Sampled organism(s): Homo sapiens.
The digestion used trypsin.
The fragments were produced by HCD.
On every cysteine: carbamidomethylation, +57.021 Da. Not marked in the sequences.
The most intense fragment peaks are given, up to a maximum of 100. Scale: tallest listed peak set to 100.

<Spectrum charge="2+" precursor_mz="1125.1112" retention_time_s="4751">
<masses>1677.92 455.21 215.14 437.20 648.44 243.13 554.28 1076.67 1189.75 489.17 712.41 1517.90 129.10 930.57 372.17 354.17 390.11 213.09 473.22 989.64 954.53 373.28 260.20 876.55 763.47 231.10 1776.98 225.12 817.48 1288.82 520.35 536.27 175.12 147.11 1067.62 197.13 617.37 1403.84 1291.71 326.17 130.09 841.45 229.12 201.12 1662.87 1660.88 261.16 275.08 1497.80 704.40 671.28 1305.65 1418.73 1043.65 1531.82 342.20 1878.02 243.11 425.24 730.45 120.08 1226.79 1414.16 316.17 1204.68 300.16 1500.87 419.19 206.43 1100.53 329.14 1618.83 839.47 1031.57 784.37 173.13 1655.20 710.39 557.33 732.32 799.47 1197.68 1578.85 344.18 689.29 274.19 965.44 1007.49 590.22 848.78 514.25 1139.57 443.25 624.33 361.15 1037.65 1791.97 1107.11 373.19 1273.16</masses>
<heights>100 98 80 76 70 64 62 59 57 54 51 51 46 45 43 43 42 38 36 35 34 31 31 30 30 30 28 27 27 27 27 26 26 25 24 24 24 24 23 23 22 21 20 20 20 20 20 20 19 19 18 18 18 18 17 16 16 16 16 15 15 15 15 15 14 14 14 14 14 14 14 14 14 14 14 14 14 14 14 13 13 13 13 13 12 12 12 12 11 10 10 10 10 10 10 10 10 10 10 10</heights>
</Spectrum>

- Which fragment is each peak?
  {"y(1) +K": 147.11, "y(2) +I": 260.20, "y(3) +L": 373.28, "y(4) +F": 520.35, "y(5) +K": 648.44, "y(6) +D": 763.47, "y(7) +L": 876.55, "y(8) +L": 989.64, "y(9) +S": 1076.67, "y(10) +L": 1189.75, "y(11) +V": 1288.82, "y(12) +D": 1403.84, "y(13) +N": 1517.90, "y(14) +C": 1677.92, "y(14)(2+)": 839.47, "y(15) +V": 1776.98, "y(16) +T": 1878.02, "b(2) +EL": 243.13, "b(3) +E": 372.17, "b(4) +T": 473.22, "b(6) +VC": 732.32, "y(1)-H2O": 129.10, "y(1)-NH3": 130.09, "y(13)-NH3": 1500.87, "y(14)-NH3": 1660.88, "b(2)-H2O": 225.12, "b(3)-H2O": 354.17, "b(4)-H2O": 455.21, "b(5)-H2O": 554.28, "a(2)": 215.14, "a(3)": 344.18, "int TV-CO": 173.13, "int TV": 201.12, "int ET-H2O": 213.09, "int LD": 229.12, "int ET": 231.10, "int FL": 261.16, "int CN": 275.08, "int NDV": 329.14, "int LLD": 342.20, "int TVC": 361.15, "int CND": 390.11, "int LETV": 443.25, "int VCND": 489.17, "immonium F": 120.08}

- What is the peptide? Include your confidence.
  ELETVCNDVLSLLDKFLIK
P(correct): 99%
Other contenders: none

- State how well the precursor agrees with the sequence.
  Using the theoretical m/z of 1125.1085, one obtains an error of +2.4 ppm.